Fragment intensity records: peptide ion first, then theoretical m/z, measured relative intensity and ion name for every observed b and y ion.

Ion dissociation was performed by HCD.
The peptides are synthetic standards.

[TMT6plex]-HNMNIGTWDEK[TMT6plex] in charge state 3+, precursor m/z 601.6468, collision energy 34
moz: 241.140 intensity: 19 label: b2^2; moz: 306.660 intensity: 19 label: b3^2; moz: 363.681 intensity: 96 label: b4^2; moz: 367.229 intensity: 19 label: b1; moz: 376.276 intensity: 43 label: y1; moz: 403.716 intensity: 4 label: y4^2; moz: 420.223 intensity: 15 label: b5^2; moz: 448.734 intensity: 17 label: b6^2; moz: 481.272 intensity: 22 label: b2; moz: 499.258 intensity: 2 label: b7^2;
moz: 505.318 intensity: 69 label: y2; moz: 596.314 intensity: 6 label: y8^2; moz: 612.313 intensity: 18 label: b3; moz: 620.345 intensity: 100 label: y3; moz: 726.355 intensity: 53 label: b4; moz: 806.425 intensity: 31 label: y4; moz: 839.440 intensity: 12 label: b5; moz: 896.461 intensity: 12 label: b6; moz: 907.472 intensity: 11 label: y5; moz: 964.494 intensity: 24 label: y6;
moz: 997.509 intensity: 8 label: b7; moz: 1077.578 intensity: 1 label: y7

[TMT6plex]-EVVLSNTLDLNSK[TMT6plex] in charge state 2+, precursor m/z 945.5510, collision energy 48
moz: 359.213 intensity: 100 label: b1; moz: 376.276 intensity: 10 label: y1; moz: 458.281 intensity: 54 label: b2; moz: 463.308 intensity: 9 label: y2; moz: 557.350 intensity: 25 label: b3; moz: 577.351 intensity: 4 label: y3; moz: 670.434 intensity: 7 label: b4; moz: 690.435 intensity: 4 label: y4; moz: 757.466 intensity: 2 label: b5; moz: 805.462 intensity: 1 label: y5;
moz: 871.509 intensity: 2 label: b6

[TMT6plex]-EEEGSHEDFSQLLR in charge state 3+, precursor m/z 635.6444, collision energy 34
moz: 175.119 intensity: 52 label: y1; moz: 288.203 intensity: 12 label: y2; moz: 359.213 intensity: 10 label: b1; moz: 401.287 intensity: 12 label: y3; moz: 449.709 intensity: 76 label: b6^2; moz: 488.255 intensity: 21 label: b2; moz: 514.230 intensity: 53 label: b7^2; moz: 529.346 intensity: 12 label: y4; moz: 571.744 intensity: 100 label: b8^2; moz: 572.791 intensity: 33 label: y9^2;
moz: 616.378 intensity: 34 label: y5; moz: 617.298 intensity: 19 label: b3; moz: 644.818 intensity: 7 label: y11^2; moz: 645.278 intensity: 14 label: b9^2; moz: 674.319 intensity: 26 label: b4; moz: 688.794 intensity: 7 label: b10^2; moz: 709.339 intensity: 2 label: y12^2; moz: 752.823 intensity: 9 label: b11^2; moz: 761.352 intensity: 74 label: b5; moz: 763.446 intensity: 38 label: y6;
moz: 809.365 intensity: 3 label: b12^2; moz: 865.907 intensity: 2 label: b13^2; moz: 878.473 intensity: 52 label: y7; moz: 898.410 intensity: 3 label: b6; moz: 1007.516 intensity: 43 label: y8; moz: 1144.575 intensity: 3 label: y9

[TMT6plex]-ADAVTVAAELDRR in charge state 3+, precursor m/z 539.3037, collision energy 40
moz: 166.114 intensity: 82 label: y2^2; moz: 175.119 intensity: 100 label: y1; moz: 223.627 intensity: 54 label: y3^2; moz: 280.169 intensity: 19 label: y4^2; moz: 301.207 intensity: 5 label: b1; moz: 331.220 intensity: 30 label: y2; moz: 380.209 intensity: 7 label: y6^2; moz: 415.728 intensity: 6 label: y7^2; moz: 416.234 intensity: 42 label: b2; moz: 446.247 intensity: 12 label: y3;
moz: 465.262 intensity: 7 label: y8^2; moz: 487.271 intensity: 78 label: b3; moz: 515.786 intensity: 4 label: y9^2; moz: 559.331 intensity: 6 label: y4; moz: 586.340 intensity: 80 label: b4; moz: 600.838 intensity: 5 label: y11^2; moz: 658.352 intensity: 3 label: y12^2; moz: 687.387 intensity: 76 label: b5; moz: 721.396 intensity: 9 label: b12^2; moz: 786.456 intensity: 17 label: b6;
moz: 830.448 intensity: 2 label: y7; moz: 857.493 intensity: 15 label: b7; moz: 928.530 intensity: 8 label: b8; moz: 1057.573 intensity: 6 label: b9; moz: 1285.684 intensity: 3 label: b11

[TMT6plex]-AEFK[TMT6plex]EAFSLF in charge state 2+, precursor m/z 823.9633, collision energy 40
moz: 166.086 intensity: 6 label: y1; moz: 279.170 intensity: 6 label: y2; moz: 301.207 intensity: 29 label: b1; moz: 430.250 intensity: 50 label: b2; moz: 532.313 intensity: 100 label: b5^2; moz: 567.832 intensity: 93 label: b6^2; moz: 577.318 intensity: 27 label: b3; moz: 641.366 intensity: 70 label: b7^2; moz: 684.882 intensity: 56 label: b8^2; moz: 741.424 intensity: 5 label: b9^2;
moz: 1063.619 intensity: 7 label: b5; moz: 1070.608 intensity: 4 label: y7; moz: 1217.677 intensity: 3 label: y8

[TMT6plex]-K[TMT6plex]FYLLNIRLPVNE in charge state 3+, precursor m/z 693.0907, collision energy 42
moz: 148.060 intensity: 10 label: y1; moz: 262.103 intensity: 26 label: y2; moz: 294.218 intensity: 37 label: b1^2; moz: 367.752 intensity: 42 label: b2^2; moz: 449.284 intensity: 78 label: b3^2; moz: 458.225 intensity: 14 label: y4; moz: 505.826 intensity: 65 label: b4^2; moz: 562.368 intensity: 60 label: b5^2; moz: 571.309 intensity: 9 label: y5; moz: 587.428 intensity: 16 label: b1;
moz: 619.389 intensity: 100 label: b6^2; moz: 675.931 intensity: 29 label: b7^2; moz: 727.410 intensity: 8 label: y6; moz: 734.497 intensity: 10 label: b2; moz: 753.982 intensity: 12 label: b8^2; moz: 840.494 intensity: 15 label: y7; moz: 897.560 intensity: 15 label: b3; moz: 954.537 intensity: 23 label: y8; moz: 1067.621 intensity: 24 label: y9; moz: 1180.705 intensity: 19 label: y10;
moz: 1237.771 intensity: 5 label: b6; moz: 1343.768 intensity: 12 label: y11; moz: 1490.837 intensity: 9 label: y12

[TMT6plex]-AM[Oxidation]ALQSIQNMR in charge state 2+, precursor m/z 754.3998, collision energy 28
moz: 175.119 intensity: 100 label: y1; moz: 301.207 intensity: 93 label: b1; moz: 420.202 intensity: 22 label: y3; moz: 448.243 intensity: 29 label: b2; moz: 519.280 intensity: 29 label: b3; moz: 548.261 intensity: 22 label: y4; moz: 632.364 intensity: 49 label: b4; moz: 748.377 intensity: 41 label: y6; moz: 760.422 intensity: 43 label: b5; moz: 876.436 intensity: 54 label: y7;
moz: 960.539 intensity: 30 label: b7; moz: 989.520 intensity: 27 label: y8; moz: 1060.557 intensity: 49 label: y9; moz: 1088.597 intensity: 24 label: b8; moz: 1207.592 intensity: 23 label: y10; moz: 1333.681 intensity: 19 label: b10

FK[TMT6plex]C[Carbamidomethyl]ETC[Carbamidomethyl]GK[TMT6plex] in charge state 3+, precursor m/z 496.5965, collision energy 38
moz: 253.170 intensity: 3 label: b2^2; moz: 297.168 intensity: 13 label: y3^2; moz: 333.186 intensity: 15 label: b3^2; moz: 376.276 intensity: 24 label: y1; moz: 397.707 intensity: 4 label: b4^2; moz: 433.297 intensity: 100 label: y2; moz: 505.334 intensity: 82 label: b2; moz: 593.328 intensity: 73 label: y3; moz: 665.364 intensity: 8 label: b3; moz: 670.857 intensity: 5 label: y7^2;
moz: 694.376 intensity: 48 label: y4; moz: 794.407 intensity: 7 label: b4; moz: 823.418 intensity: 5 label: y5; moz: 895.455 intensity: 3 label: b5